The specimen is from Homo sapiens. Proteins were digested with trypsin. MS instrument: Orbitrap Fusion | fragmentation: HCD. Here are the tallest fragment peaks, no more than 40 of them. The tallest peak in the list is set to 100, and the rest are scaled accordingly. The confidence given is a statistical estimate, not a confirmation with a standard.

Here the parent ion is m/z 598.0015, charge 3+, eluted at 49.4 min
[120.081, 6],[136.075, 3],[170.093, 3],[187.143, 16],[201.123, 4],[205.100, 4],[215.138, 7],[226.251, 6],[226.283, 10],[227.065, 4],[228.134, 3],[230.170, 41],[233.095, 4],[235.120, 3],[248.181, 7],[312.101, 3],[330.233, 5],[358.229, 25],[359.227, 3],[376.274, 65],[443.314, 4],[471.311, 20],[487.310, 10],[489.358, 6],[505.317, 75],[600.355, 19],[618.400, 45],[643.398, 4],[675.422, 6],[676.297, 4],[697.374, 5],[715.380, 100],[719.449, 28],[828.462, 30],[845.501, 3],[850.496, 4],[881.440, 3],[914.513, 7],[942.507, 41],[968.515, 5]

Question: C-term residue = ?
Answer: K = lysine.

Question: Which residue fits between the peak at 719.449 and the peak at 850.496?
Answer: The match is methionine (M): gap 131.047, residue mass 131.040.

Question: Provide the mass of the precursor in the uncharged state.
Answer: The value is 1790.983 Da, the product of (m/z − 1.00728) and 3.

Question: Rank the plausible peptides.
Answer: (+229.16)-QIEDLNMTLEK(+229.16), firm

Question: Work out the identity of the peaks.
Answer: 376.27 is y1+ | 505.32 is y2+ | 618.40 is y3+ | 719.45 is y4+ | 850.50 is y5+ | 358.23 is b1+ | 471.31 is b2+ | 600.36 is b3+ | 715.38 is b4+ | 828.46 is b5+ | 942.51 is b6+ | 487.31 is y2-H2O+ | 697.37 is b4-H2O+ | 330.23 is a1+ | 443.31 is a2+ | 914.51 is a6+ | 187.14 is internal-TL-CO | 205.10 is internal-MT-CO | 215.14 is internal-TL | 228.13 is internal-LN | 233.10 is internal-MT | 230.17 is cleaved tag

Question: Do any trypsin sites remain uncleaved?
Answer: No, none.

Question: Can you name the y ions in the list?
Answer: y1, y2, y3, y4 and y5.

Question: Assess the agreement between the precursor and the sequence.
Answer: Using the theoretical m/z of 598.0024, one obtains an error of -1.5 ppm.

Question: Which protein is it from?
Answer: Cytospin-A (SPECC1L, Q69YQ0), residues 661 to 671.